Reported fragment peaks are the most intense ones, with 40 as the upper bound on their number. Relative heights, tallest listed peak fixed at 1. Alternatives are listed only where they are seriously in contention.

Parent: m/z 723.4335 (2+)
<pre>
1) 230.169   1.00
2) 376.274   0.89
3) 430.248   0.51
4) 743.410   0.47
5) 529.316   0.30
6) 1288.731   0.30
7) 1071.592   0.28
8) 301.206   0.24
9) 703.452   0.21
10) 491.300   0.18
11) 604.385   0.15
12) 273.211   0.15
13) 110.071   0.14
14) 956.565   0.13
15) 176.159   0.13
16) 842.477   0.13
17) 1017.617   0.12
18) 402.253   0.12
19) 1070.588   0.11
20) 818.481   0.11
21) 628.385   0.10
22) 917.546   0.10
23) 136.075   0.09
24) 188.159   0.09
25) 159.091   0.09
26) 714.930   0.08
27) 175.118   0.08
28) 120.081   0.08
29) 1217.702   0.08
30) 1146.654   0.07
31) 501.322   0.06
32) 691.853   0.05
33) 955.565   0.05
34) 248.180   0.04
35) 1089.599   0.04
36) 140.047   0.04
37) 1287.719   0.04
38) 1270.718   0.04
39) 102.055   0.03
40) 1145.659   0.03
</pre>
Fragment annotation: 376.274 y(1) +K[+229.1629], 491.300 y(2) +D, 604.385 y(3) +L, 703.452 y(4) +V, 818.481 y(5) +D, 917.546 y(6) +V, 1145.659 y(8) +EV, 301.206 b(1) +[+229.1629]-A, 430.248 b(2) +E, 529.316 b(3) +V, 628.385 b(4) +V, 743.410 b(5) +D, 842.477 b(6) +V, 955.565 b(7) +L, 1070.588 b(8) +D, 273.211 a(1), 402.253 a(2), 501.322 a(3), 102.055 Imm-E, 230.169 whole tag
Likeliest peptide: [+229.1629]-AEVVDVLDK[+229.1629] (very high)
Formula: C59[13C]8H114N12[15N]2O20
Monoisotopic mass: 1444.8543 Da
Precursor mass error: -1.3 ppm
Explained intensity: 71%
Backbone bonds with an ion: 8 of 8
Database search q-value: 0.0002
Protein match: Peroxisomal multifunctional enzyme type 2 (NEMVEDRAFT_v1g217427, A7STV7)
Location: 418-426
Measured neutral mass: 1444.852 Da
Order taken from the database: none

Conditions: The analysed material came from Nematostella vectensis. Experimental condition: material: decellularized mesoglea (extracellular matrix). The enzyme used for digestion was trypsin. Source instrument: Q Exactive.